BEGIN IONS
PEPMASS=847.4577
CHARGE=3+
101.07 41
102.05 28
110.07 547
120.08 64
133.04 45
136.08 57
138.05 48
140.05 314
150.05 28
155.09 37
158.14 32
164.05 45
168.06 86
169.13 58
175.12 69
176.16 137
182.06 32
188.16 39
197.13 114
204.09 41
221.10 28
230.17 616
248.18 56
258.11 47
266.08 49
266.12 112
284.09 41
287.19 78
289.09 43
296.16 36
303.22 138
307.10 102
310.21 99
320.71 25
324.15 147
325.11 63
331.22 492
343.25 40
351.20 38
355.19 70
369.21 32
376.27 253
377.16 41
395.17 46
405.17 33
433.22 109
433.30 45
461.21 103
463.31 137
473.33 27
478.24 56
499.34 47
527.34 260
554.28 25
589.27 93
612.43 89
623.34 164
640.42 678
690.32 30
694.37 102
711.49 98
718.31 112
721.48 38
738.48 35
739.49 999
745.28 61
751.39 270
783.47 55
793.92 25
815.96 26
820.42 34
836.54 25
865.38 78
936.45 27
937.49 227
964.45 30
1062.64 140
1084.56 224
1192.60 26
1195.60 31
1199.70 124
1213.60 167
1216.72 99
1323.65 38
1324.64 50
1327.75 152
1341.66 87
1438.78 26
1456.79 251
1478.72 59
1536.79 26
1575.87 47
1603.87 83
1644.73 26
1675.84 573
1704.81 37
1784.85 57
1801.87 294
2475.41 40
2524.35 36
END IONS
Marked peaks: 376.27 = y1, 463.31 = y2, 623.34 = y3, 694.37 = y4, 751.39 = y5, 937.49 = y7, 1084.56 = y8, 1213.60 = y9, 1341.66 = y10, 1478.72 = y11, 1704.81 = y13, 1801.87 = y14, 331.22 = b1, 527.34 = b3, 640.42 = b4, 739.49 = b5, 836.54 = b6, 1062.64 = b8, 1199.70 = b9, 1327.75 = b10, 1456.79 = b11, 1603.87 = b12, 820.42 = y6-H2O, 1195.60 = y9-H2O, 1323.65 = y10-H2O, 1324.64 = y10-NH3, 1784.85 = y14-NH3, 721.48 = b5-H2O, 1438.78 = b11-H2O, 793.92 = b12-NH3++, 303.22 = a1, 499.34 = a3, 612.43 = a4, 711.49 = a5, 1575.87 = a12, 169.13 = internal PV-CO, 197.13 = internal PV, 258.11 = internal QE, 266.12 = internal HQ, 289.09 = internal GAC[Carbamidomethyl], 310.21 = internal PVI, 324.15 = internal PPE, 377.16 = internal EHQ-H2O, 395.17 = internal EHQ, 405.17 = internal QEF, 461.21 = internal PPEH, 589.27 = internal PPEHQ, 718.31 = internal PPEHQE, 101.07 = immonium Q, 102.05 = immonium E, 110.07 = immonium H, 120.08 = immonium F, 133.04 = immonium C(cam), 230.17 = whole tag
Top candidate: [TMT6plex]-TPVIVPPEHQEFVSGAC[Carbamidomethyl]SK[TMT6plex] - confident
Mods: a TMT 6/10/11-plex tag on the N-terminus, carbamidomethylation on C17 and a TMT 6/10/11-plex tag on K19
Calculated monoisotopic mass: 2539.3510 Da
Intensity explained: 73%
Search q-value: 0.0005
Precursor neutral mass: 2539.351 Da

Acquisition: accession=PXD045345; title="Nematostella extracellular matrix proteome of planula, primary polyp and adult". The origin of the sample is Nematostella vectensis. Sample conditions: material: decellularized mesoglea (extracellular matrix). Peptides were generated by digestion with trypsin. The instrument in this experiment was Q Exactive.